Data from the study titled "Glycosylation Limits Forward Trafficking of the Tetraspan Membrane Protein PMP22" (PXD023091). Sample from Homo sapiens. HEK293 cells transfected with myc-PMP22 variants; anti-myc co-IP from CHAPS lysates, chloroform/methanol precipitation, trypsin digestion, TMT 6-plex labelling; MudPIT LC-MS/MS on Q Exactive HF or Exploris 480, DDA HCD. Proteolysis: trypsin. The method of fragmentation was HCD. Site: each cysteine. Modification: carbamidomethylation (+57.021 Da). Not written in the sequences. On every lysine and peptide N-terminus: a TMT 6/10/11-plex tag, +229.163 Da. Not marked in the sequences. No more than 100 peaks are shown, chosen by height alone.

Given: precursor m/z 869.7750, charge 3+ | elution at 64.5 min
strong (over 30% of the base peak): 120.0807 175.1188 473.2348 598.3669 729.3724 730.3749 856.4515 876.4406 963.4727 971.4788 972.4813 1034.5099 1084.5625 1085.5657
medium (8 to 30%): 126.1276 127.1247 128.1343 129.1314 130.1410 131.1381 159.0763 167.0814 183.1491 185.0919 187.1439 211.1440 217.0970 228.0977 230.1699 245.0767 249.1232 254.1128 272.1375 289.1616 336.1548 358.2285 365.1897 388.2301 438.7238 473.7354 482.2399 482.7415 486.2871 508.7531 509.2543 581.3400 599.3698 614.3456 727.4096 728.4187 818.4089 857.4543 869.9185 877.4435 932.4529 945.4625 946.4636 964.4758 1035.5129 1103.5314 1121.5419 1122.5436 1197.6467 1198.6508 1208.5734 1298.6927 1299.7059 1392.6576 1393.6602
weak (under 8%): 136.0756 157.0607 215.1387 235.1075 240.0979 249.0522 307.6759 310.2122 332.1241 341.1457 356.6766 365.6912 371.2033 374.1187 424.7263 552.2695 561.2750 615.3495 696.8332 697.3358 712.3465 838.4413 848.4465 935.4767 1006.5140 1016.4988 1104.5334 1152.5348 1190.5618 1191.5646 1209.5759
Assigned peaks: [(175.1188, "y1"), (289.1616, "y2"), (388.2301, "y3"), (598.3669, "y5"), (727.4096, "y6"), (856.4515, "y7"), (971.4788, "y8"), (1084.5625, "y9"), (1197.6467, "y10"), (1298.6927, "y11"), (358.2285, "b1"), (486.2871, "b2"), (614.3456, "b3"), (729.3724, "b4"), (876.4406, "b5"), (963.4727, "b6"), (1034.5099, "b7"), (1121.5419, "b8"), (1208.5734, "b9"), (272.1375, "y2-NH3"), (371.2033, "y3-NH3"), (581.3400, "y5-NH3"), (838.4413, "y7-H2O"), (712.3465, "b4-NH3"), (945.4625, "b6-H2O"), (1016.4988, "b7-H2O"), (1103.5314, "b8-H2O"), (1190.5618, "b9-H2O"), (1392.6576, "b11-H2O"), (848.4465, "a5"), (935.4767, "a6"), (1006.5140, "a7"), (159.0763, "int(SA)"), (183.1491, "int(PI-CO)"), (187.1439, "int(TI-CO)"), (211.1440, "int(PI)"), (215.1387, "int(TI)"), (217.0970, "int(FS-H2O)"), (235.1075, "int(FS)"), (245.0767, "int(DE)"), (310.2122, "int(PIV)"), (374.1187, "int(DEE)"), (120.0807, "imm. F"), (230.1699, "tag ion"), (126.1276, "reporter"), (127.1247, "reporter"), (128.1343, "reporter"), (129.1314, "reporter"), (130.1410, "reporter"), (131.1381, "reporter"), (599.3698, "y5 isotope"), (615.3495, "b3 isotope"), (728.4187, "y6 isotope"), (730.3749, "b4 isotope"), (857.4543, "y7 isotope"), (877.4435, "b5 isotope"), (946.4636, "b6-H2O isotope"), (964.4758, "b6 isotope"), (972.4813, "y8 isotope"), (1035.5129, "b7 isotope"), (1085.5657, "y9 isotope"), (1104.5334, "b8-H2O isotope"), (1122.5436, "b8 isotope"), (1191.5646, "b9-H2O isotope"), (1198.6508, "y10 isotope"), (1209.5759, "b9 isotope"), (1299.7059, "y11 isotope"), (1393.6602, "b11-H2O isotope")]
Proposed sequence: QQQDFSASSTTILDEEPIVNR 99%
PTMs: only the fixed ones; Chemical formula: C108[13C]4H180N29[15N]O41; Theoretical neutral mass: 2606.3027 Da; Mass error: +0.2 ppm; Share of listed intensity explained: 80%; Cleavages seen: 19 of 20; From protein: U4/U6.U5 tri-snRNP-associated protein 1 (SART1, O43290); Protein positions: 616-636; Species: Homo sapiens; Precursor neutral mass: 2606.303 Da